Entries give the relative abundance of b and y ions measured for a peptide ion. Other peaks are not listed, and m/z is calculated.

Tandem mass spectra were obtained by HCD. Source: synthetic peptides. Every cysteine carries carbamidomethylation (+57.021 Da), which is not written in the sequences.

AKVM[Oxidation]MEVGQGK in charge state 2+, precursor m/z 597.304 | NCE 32
147.113 150 <y1>
200.139 1000 <b2>
204.134 600 <y2>
299.208 430 <b3>
332.193 120 <y3>
389.214 680 <y4>
403.201 80 <b7²⁺>
431.712 10 <b8²⁺>
446.243 100 <b4>
448.204 50 <y8²⁺>
488.283 440 <y5>
497.738 120 <y9²⁺>
524.252 10 <b10²⁺>
561.786 550 <y10²⁺>
577.284 60 <b5>
617.325 300 <y6>
706.326 110 <b6>
748.366 580 <y7>
805.395 130 <b7>
862.416 60 <b8>
895.401 570 <y8>
990.475 80 <b9>
994.470 670 <y9>
1047.496 30 <b10>

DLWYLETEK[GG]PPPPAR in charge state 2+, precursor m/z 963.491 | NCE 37
175.119 90 <y1>
229.118 110 <b2>
343.209 30 <y3>
415.198 290 <b3>
440.262 130 <y4>
537.314 220 <y5>
578.261 110 <b4>
634.367 1000 <y6>
691.345 40 <b5>
876.505 230 <y7>
1005.548 140 <y8>
1106.595 330 <y9>
1235.638 380 <y10>
1348.722 320 <y11>
1511.785 130 <y12>

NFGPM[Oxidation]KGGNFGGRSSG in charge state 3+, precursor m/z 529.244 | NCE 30
260.627 10 <y6²⁺>
262.119 250 <b2>
319.140 60 <b3>
334.162 50 <y7²⁺>
463.226 90 <y5>
512.252 100 <y11²⁺>
520.247 400 <y6>
585.770 60 <y12²⁺>
634.296 340 <y13²⁺>
662.807 1000 <y14²⁺>
667.316 140 <y7>
668.814 10 <b13²⁺>
736.341 30 <y15²⁺>
781.359 30 <y8>
805.366 20 <b8>
838.380 40 <y9>
895.402 190 <y10>
919.409 20 <b9>
1023.497 60 <y11>

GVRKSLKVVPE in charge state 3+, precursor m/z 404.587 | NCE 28
148.060 60 <y1>
245.113 490 <y2>
264.666 10 <b5²⁺>
385.256 110 <b7²⁺>
434.790 340 <b8²⁺>
441.293 30 <b4>
484.324 1000 <b9²⁺>
528.325 20 <b5>
532.851 60 <b10²⁺>
641.409 30 <b6>
769.504 50 <b7>
868.573 30 <b8>

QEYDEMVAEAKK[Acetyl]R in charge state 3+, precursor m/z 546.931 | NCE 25
175.119 20 <y1>
258.108 70 <b2>
272.682 70 <y4²⁺>
337.203 30 <y5²⁺>
345.224 30 <y2>
372.722 210 <y6²⁺>
421.172 10 <b3>
422.256 210 <y7²⁺>
473.319 40 <y3>
487.776 360 <y8²⁺>
544.357 80 <y4>
552.298 540 <y9²⁺>
609.811 1000 <y10²⁺>
665.241 10 <b5>
673.399 100 <y5>
691.343 970 <y11²⁺>
744.436 180 <y6>
755.864 130 <y12²⁺>
796.282 10 <b6>
843.505 50 <y7>

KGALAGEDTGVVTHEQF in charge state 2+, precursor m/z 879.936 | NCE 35
166.086 489 <y1>
257.161 575 <b3>
370.245 681 <b4>
441.282 745 <b5>
498.303 234 <b6>
560.246 788 <y4>
600.317 362 <b13²⁺>
661.294 596 <y5>
733.368 745 <b15²⁺>
742.373 532 <b8>
760.362 319 <y6>
797.397 341 <b16²⁺>
900.442 532 <b10>
999.511 1000 <b11>
1017.500 255 <y9>
1098.579 553 <b12>
1199.627 638 <b13>

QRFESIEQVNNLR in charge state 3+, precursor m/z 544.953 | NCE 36
175.119 230 <y1>
281.143 20 <b4²⁺>
285.167 80 <b2>
288.203 120 <y2>
324.659 50 <b5²⁺>
402.246 180 <y3>
432.235 40 <b3>
445.722 20 <b7²⁺>
516.289 1000 <y4>
561.278 330 <b4>
615.357 760 <y5>
648.310 1000 <b5>
743.416 710 <y6>
761.394 470 <b6>
872.458 420 <y7>
890.437 380 <b7>
985.543 10 <y8>
1018.495 160 <b8>

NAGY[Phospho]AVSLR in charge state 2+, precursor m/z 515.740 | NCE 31
175.119 100 <y1>
186.087 280 <b2>
243.109 30 <b3>
288.203 60 <y2>
375.235 390 <y3>
423.199 130 <y7²⁺>
458.718 140 <y8²⁺>
474.303 180 <y4>
486.138 40 <b4>
545.341 330 <y5>
557.176 20 <b5>
788.370 260 <y6>
845.392 1000 <y7>
916.429 70 <y8>

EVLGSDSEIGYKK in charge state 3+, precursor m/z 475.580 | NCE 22
229.118 40 <b2>
412.729 20 <y7²⁺>
470.243 60 <y8²⁺>
495.293 20 <y4>
513.759 120 <y9²⁺>
542.269 1000 <y10²⁺>
598.812 520 <y11²⁺>
608.377 10 <y5>